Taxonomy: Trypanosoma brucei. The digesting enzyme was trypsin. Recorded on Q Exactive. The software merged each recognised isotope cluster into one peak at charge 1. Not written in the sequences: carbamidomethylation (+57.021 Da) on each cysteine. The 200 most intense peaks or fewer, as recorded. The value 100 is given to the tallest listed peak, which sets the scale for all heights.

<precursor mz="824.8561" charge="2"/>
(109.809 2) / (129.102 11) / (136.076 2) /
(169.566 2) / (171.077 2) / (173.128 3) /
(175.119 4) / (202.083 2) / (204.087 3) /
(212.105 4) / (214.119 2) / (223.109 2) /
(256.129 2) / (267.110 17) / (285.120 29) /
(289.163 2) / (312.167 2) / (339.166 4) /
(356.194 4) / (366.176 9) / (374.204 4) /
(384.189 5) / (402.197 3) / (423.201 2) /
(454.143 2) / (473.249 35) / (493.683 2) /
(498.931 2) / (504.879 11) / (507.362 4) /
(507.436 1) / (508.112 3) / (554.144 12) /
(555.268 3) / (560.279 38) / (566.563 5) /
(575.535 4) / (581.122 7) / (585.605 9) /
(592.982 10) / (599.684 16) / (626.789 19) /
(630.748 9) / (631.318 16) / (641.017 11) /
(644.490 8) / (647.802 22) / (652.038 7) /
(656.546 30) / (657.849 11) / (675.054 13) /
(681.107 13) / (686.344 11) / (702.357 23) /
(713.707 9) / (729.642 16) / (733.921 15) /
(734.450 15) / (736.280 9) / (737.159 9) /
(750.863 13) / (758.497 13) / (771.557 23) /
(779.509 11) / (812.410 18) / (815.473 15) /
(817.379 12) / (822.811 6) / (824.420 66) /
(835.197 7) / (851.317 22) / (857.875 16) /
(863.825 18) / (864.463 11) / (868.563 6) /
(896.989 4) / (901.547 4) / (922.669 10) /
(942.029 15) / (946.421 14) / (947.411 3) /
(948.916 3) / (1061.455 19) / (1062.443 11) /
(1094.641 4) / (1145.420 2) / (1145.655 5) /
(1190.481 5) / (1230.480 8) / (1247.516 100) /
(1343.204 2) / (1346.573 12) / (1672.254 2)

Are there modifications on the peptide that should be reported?
No, nothing to report.

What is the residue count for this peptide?
It has 17 residues.

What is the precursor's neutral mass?
1647.698 Da; that is (m/z − 1.00728) times 2.

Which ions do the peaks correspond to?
[(175.12, "y1"), (473.25, "y4"), (560.28, "y5"), (631.32, "y6"), (702.36, "y7"), (817.38, "y8"), (946.42, "y9"), (1061.46, "y10"), (1190.48, "y11"), (1247.52, "y12"), (1346.57, "y13"), (202.08, "b3"), (402.20, "b5"), (1230.48, "y12-17"), (285.12, "b4-18"), (384.19, "b5-18"), (374.20, "a5"), (256.13, "internal-ASP")]

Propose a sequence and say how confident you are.
GGSTVGEDEDAASPNSR
Assignment confidence: near certain

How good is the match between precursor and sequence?
The theoretical m/z is 824.8559, which gives an error of +0.2 ppm.